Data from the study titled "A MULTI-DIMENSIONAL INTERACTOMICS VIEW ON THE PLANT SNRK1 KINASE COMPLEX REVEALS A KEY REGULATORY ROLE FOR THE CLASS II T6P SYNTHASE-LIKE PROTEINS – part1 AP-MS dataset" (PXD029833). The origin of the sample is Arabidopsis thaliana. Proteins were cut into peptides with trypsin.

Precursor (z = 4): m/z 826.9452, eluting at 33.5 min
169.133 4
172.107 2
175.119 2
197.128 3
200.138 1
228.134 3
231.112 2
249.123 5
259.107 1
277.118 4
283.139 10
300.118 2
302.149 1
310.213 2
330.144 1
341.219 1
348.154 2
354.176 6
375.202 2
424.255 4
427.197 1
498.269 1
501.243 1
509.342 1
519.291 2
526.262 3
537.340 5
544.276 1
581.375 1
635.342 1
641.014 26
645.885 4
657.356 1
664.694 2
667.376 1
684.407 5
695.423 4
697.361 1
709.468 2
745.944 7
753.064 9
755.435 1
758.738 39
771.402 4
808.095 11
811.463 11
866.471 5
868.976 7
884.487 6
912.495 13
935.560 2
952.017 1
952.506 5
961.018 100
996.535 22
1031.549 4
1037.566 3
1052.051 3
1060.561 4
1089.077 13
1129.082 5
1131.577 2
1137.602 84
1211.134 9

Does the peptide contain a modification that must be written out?
No, nothing to report.

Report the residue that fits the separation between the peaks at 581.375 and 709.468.
Subtraction gives 128.093, which matches the residue mass of lysine (K) (128.095).

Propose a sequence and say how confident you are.
EFAPVINLFPGQAPSDMTVAQRPEKPPVLR
Certainty: very high
Other possibilities: none found

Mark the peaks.
| m/z | ion |
|---|---|
| 175.119 | y1 |
| 581.375 | y5 |
| 709.468 | y6 |
| 935.560 | y8 |
| 645.885 | y11²⁺ |
| 695.423 | y12²⁺ |
| 745.944 | y13²⁺ |
| 811.463 | y14²⁺ |
| 868.976 | y15²⁺ |
| 912.495 | y16²⁺ |
| 961.018 | y17²⁺ |
| 641.014 | y17³⁺ |
| 996.535 | y18²⁺ |
| 664.694 | y18³⁺ |
| 1060.561 | y19²⁺ |
| 1089.077 | y20²⁺ |
| 1137.602 | y21²⁺ |
| 758.738 | y21³⁺ |
| 1211.134 | y22²⁺ |
| 277.118 | b2 |
| 348.154 | b3 |
| 544.276 | b5 |
| 657.356 | b6 |
| 771.402 | b7 |
| 884.487 | b8 |
| 1031.549 | b9 |
| 952.017 | y17-H2O²⁺ |
| 952.506 | y17-NH3²⁺ |
| 1052.051 | y19-NH3²⁺ |
| 1129.082 | y21-NH3²⁺ |
| 259.107 | b2-H2O |
| 330.144 | b3-H2O |
| 427.197 | b4-H2O |
| 526.262 | b5-H2O |
| 866.471 | b8-H2O |
| 249.123 | a2 |
| 169.133 | int. PV-CO |
| 197.128 | int. PV |
| 200.138 | int. IN-CO |
| 228.134 | int. IN |
| 283.139 | int. PGQ |
| 300.118 | int. PSD |
| 302.149 | int. FPG |
| 310.213 | int. PVI |
| 341.219 | int. INL |
| 354.176 | int. PGQA |
| 375.202 | int. NLF |
| 424.255 | int. PVIN |
| 537.340 | int. PVINL |
| 684.407 | int. PVINLF |

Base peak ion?
The signal at m/z 961.018 is annotated y17²⁺: the last 17 residues (PSDMTVAQRPEKPPVLR), charge 2+.

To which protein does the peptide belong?
Protein RDM16 (RDM16, Q9C7E7), residues 323 to 352; number of other genes with the same peptide: 2.

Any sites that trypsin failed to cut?
Zero missed sites.